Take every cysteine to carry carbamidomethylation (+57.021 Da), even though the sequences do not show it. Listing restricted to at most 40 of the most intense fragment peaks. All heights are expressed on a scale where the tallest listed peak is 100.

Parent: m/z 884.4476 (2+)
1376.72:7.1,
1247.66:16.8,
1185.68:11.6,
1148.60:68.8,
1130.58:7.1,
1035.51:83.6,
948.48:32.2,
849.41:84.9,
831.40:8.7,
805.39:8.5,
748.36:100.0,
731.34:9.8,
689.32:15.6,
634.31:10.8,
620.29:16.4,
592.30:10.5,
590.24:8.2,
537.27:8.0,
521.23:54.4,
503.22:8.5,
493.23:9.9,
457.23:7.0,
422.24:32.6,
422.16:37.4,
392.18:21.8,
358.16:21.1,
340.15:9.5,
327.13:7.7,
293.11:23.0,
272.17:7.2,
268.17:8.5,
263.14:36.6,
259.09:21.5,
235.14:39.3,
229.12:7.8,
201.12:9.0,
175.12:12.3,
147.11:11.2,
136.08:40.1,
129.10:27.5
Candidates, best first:
* VYEEVLSVTPNDGFAK [almost certain, 99%]
Modifications: none; Formula: C80H122N18O27; Precursor mass error: +4.5 ppm; Protein match: Aspartyl/asparaginyl beta-hydroxylase (ASPH, Q12797); Protein positions: 476-491
Ion assignments: y1-H2O (129.10), Y immonium (136.08), y1 (147.11), y2-NH3 (201.12), internal EV (229.12), a2 (235.14), internal EE (259.09), b2 (263.14), internal YE (293.11), internal PND (327.13), internal EEV-H2O (340.15), internal EEV (358.16), b3 (392.18), internal YEE (422.16), y4 (422.24), a4 (493.23), b4 (521.23), y5 (537.27), a5 (592.30), b5 (620.29), y7-NH3 (731.34), y7 (748.36), y8-H2O (831.40), y8 (849.41), y9 (948.48), y10 (1035.51), y11-H2O (1130.58), y11 (1148.60), y12 (1247.66)

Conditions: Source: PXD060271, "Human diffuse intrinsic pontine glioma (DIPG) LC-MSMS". The origin of the sample is Homo sapiens. Experimental condition: material: cells; extract: anti-Flag immunoprecipitation. The sample was digested using trypsin. Recorded with HCD fragmentation (instrument: Q Exactive HF).